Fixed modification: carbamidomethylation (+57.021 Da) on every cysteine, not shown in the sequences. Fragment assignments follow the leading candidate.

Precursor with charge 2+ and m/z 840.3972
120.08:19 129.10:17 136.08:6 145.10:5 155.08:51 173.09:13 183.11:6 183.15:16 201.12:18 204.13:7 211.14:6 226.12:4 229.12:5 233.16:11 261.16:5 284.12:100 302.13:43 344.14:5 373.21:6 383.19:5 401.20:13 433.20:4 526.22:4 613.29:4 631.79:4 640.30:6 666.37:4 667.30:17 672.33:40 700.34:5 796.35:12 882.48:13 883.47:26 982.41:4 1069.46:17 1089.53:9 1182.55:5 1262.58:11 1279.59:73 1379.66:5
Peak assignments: [(120.08, "immonium F"), (145.10, "a2+"), (155.08, "b2-H2O+"), (173.09, "b2+"), (183.11, "internal LS-H2O"), (183.15, "internal PL-CO"), (201.12, "internal LS"), (211.14, "internal PL"), (229.12, "internal EV"), (284.12, "b3-H2O+"), (302.13, "b3+"), (373.21, "a4+"), (383.19, "b4-H2O+"), (401.20, "b4+"), (433.20, "y4+"), (526.22, "y9-H2O++"), (613.29, "internal PLSWE"), (631.79, "y11-NH3++"), (640.30, "y11++"), (667.30, "y6+"), (796.35, "y7+"), (982.41, "y8+"), (1069.46, "y9+"), (1182.55, "y10+"), (1279.59, "y11+")]
Sequence: ATEVPLSWESFNKGD
Conf.: 99%
Mods: none
Elemental formula: C75H110N18O26
Precursor mass error: -2.4 ppm
Backbone bonds with an ion: 9 of 14
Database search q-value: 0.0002
Protein: Scinderin (Scin, Q60604)
Protein positions: 150-164
Organism: Mus musculus
Observed mass: 1678.780 Da
Stretches of unproven order: A1-T2, S10-F11, N12-D15

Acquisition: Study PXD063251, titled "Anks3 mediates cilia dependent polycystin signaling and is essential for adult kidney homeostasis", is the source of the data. Taxon: Mus musculus. Sample conditions: strain: Pkd1 flox/flox; Pax8rtTA; TetOCre; material: primary kidney cell culture; extract: anti-Anks3 immunoprecipitate, 75 kDa gel band. The proteins underwent trypsin digestion. The instrument in this experiment was Q Exactive Plus.